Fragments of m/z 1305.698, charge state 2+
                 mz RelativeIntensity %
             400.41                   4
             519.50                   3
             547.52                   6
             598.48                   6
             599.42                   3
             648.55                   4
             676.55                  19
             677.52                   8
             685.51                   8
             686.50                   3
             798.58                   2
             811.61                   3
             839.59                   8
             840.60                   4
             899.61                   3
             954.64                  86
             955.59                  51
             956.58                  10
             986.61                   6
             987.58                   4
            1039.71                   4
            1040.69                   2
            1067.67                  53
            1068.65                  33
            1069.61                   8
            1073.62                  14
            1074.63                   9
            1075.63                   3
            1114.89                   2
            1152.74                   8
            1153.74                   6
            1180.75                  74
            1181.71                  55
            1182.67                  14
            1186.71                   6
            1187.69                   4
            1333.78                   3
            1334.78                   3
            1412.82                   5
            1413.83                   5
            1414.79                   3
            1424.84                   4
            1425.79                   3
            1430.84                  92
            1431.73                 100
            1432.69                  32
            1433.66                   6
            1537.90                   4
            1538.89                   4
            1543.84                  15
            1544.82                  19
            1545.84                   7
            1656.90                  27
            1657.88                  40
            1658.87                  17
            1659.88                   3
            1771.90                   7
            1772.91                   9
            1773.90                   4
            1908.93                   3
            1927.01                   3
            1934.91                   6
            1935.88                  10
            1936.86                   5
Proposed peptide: (tmt)-GLFEYDLLPFLSSTISPYYR
Conf.: fairly confident, 90%
Monoisotopic mass: 2609.3620 Da; Share of listed intensity explained: 79%; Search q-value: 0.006; Residues whose order the peaks leave open: G1-L2, P17-R20
Ions assigned: b2 (400.41) | a3 (519.50) | b3 (547.52) | y4 (598.48) | y4 M+1 (599.42) | a4 (648.55) | b4 (676.55) | b4 M+1 (677.52) | y5 (685.51) | y5 M+1 (686.50) | y6 (798.58) | a5 (811.61) | b5 (839.59) | b5 M+1 (840.60) | y7 (899.61) | b6 (954.64) | b6 M+1 (955.59) | y8 (986.61) | y8 M+1 (987.58) | a7 (1039.71) | b7 (1067.67) | b7 M+1 (1068.65) | y9 (1073.62) | y9 M+1 (1074.63) | a8 (1152.74) | b8 (1180.75) | b8 M+1 (1181.71) | y10 (1186.71) | y10 M+1 (1187.69) | y11 (1333.78) | y11 M+1 (1334.78) | y12-H2O (1412.82) | y12-NH3 (1413.83) | y12-NH3 M+1 (1414.79) | b10 (1424.84) | b10 M+1 (1425.79) | y12 (1430.84) | y12 M+1 (1431.73) | b11 (1537.90) | b11 M+1 (1538.89) | y13 (1543.84) | y14 (1656.90) | y15 (1771.90)

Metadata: Organisms in this study: Homo sapiens and Bos taurus. Sample conditions: material: eye lens; extract: tryptic peptides, high-pH reversed-phase fraction; fraction: 4. Proteins were subjected to digestion with trypsin. Which instrument and fragmentation? Orbitrap Fusion Lumos and CID. The fragment scans are low resolution (about ±0.5 m/z).